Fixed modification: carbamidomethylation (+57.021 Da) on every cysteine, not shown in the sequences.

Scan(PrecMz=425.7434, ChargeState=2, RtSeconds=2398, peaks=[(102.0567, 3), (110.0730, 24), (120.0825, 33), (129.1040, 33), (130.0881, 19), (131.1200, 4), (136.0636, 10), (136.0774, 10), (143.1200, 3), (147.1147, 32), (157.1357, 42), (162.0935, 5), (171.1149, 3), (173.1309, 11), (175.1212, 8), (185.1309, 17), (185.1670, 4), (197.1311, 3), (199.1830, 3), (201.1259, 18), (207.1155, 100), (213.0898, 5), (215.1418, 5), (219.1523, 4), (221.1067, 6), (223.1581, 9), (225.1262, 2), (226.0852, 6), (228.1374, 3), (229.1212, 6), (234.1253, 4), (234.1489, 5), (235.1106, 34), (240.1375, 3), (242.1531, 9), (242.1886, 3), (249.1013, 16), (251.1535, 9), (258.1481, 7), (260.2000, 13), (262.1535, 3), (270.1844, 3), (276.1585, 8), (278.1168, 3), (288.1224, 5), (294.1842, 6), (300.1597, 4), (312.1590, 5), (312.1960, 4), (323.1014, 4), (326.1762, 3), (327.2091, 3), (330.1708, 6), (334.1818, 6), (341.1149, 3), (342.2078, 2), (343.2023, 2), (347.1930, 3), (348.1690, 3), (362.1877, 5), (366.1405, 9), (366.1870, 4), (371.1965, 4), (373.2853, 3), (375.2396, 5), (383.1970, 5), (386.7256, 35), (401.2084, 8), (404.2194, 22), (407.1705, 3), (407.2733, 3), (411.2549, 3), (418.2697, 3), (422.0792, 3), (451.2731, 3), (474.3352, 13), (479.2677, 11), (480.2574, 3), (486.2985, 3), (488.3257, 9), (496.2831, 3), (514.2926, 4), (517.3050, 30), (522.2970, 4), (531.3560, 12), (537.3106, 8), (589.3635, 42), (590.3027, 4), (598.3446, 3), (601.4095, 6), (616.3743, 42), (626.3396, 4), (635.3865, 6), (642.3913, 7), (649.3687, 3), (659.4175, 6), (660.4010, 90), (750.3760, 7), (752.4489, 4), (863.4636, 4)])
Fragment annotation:
  102.0567 Imm-E
  120.0825 Imm-F
  129.1040 y(1)-18
  130.0881 y(1)-17
  147.1147 y(1)
  207.1155 a(2)
  235.1106 b(2)
  242.1531 internal-LGA
  258.1481 y(2)-18
  270.1844 internal-VLG
  276.1585 y(2)
  330.1708 y(3)-17
  334.1818 b(3)
  347.1930 y(3)
  371.1965 internal-LGAE
  404.2194 y(4)
  517.3050 y(5)
  616.3743 y(6)
Potential peptides:
1. SFVLGAEK | 99%
Modified residues: none
Intensity explained: 37%
Cleavages seen: 6 of 7
Measured neutral mass: 849.472 Da
Residues the ladder does not order: S1-F2

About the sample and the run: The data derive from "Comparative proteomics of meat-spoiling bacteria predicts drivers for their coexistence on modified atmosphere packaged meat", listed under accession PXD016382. enzyme=trypsin. MS/MS on Q Exactive HF-X, fragmentation by HCD.